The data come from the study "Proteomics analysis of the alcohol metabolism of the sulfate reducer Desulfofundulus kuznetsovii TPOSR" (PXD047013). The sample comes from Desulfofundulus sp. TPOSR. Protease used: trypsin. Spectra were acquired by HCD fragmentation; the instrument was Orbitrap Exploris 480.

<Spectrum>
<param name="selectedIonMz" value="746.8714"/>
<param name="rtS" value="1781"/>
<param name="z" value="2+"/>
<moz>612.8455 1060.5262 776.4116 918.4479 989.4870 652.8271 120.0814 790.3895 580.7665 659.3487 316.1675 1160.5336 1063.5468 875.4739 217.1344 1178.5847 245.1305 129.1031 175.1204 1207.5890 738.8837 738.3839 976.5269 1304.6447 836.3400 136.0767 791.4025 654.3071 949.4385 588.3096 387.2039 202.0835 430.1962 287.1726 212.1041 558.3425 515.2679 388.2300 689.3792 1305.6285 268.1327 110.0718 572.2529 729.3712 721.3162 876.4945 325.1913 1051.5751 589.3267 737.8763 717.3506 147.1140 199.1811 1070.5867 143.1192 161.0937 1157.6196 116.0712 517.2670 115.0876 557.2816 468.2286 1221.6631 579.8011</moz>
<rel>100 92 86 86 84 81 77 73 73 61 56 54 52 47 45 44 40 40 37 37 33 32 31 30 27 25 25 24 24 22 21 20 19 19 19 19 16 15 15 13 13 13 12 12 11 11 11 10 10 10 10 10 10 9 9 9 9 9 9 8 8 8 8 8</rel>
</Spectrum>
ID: SGGLDSTVSMAQALR
Confidence: probable, 90%
Mods: none
Chemical formula: C60H105N19O23S
Matched intensity: 20%
Bonds covered: 9 of 14
Residues whose order the peaks leave open: S1-G3, A11-L14
Fragment assignments: y1 at 175.1204; y5 at 558.3425; y6 at 689.3792; y7 at 776.4116; y8 at 875.4739; y9 at 976.5269; y10 at 1063.5468; y11 at 1178.5847; b3 at 202.0835; b5 at 430.1962; b8 at 717.3506; prec-18^2 at 737.8763